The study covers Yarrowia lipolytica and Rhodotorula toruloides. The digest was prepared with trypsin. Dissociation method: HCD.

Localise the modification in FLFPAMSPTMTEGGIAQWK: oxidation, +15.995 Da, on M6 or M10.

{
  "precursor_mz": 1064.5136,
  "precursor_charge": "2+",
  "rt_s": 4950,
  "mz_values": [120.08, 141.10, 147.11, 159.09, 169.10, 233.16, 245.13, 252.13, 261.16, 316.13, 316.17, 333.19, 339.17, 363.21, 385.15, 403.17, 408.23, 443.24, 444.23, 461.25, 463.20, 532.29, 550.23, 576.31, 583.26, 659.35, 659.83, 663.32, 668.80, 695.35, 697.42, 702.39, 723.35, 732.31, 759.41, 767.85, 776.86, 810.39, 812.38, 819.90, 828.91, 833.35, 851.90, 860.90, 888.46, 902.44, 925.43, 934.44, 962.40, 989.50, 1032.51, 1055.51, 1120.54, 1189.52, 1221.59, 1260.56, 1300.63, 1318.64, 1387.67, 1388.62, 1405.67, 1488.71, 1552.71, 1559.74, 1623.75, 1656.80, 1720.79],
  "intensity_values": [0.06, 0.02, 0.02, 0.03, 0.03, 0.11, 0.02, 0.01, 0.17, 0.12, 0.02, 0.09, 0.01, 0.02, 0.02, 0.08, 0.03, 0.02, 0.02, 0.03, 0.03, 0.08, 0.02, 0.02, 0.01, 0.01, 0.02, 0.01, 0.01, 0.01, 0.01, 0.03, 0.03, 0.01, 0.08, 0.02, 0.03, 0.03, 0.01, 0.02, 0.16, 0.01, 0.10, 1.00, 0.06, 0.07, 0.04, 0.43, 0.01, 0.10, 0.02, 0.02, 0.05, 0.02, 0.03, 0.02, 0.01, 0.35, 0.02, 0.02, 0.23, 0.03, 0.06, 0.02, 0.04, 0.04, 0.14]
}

Answer: M6 (FLFPAM[+15.9949]SPTMTEGGIAQWK). y_10 at 1120.54, y_12 at 1318.64 and y_13 at 1405.67 can be matched with the modification on M6, but not with it on M10.

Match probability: 99%
Fragment matches: 860.90: y_16++, 934.44: y_17++, 1318.64: y_12, 1405.67: y_13, 261.16: b_2, 828.91: y_16-CH4SO++, 1720.79: y_16, 316.13: internal PAM[+15.9949], 233.16: a_2, 851.90: y_16-H2O++, 989.50: y_9, 333.19: y_2, 759.41: y_7, 403.17: internal PAM[+15.9949]S, 532.29: y_4, 902.44: y_17-CH4SO++, 120.08: imm(F), 1552.71: y_14, 888.46: y_8, 1120.54: y_10, 1656.80: y_16-CH4SO, 1623.75: y_15, 925.43: y_17-H2O++, 408.23: b_3, 461.25: y_3, 463.20: internal FPAM[+15.9949], 1221.59: y_11, 723.35: b_6, 159.09: imm(W), 169.10: internal PA, 776.86: y_14++, 1488.71: y_14-CH4SO, 702.39: y_6, 810.39: b_7, 444.23: y_3-NH3, 659.83: y_12++, 316.17: y_2-NH3, 245.13: internal FP, 1055.51: parent-H2O++, 1387.67: y_13-H2O, 1032.51: parent-CH4SO++, 147.11: y_1, 443.24: y_3-H2O, 767.85: y_14-H2O++, 141.10: internal PA-CO, 1300.63: y_12-H2O, 812.38: y_15++, 695.35: a_6, 659.35: b_6-CH4SO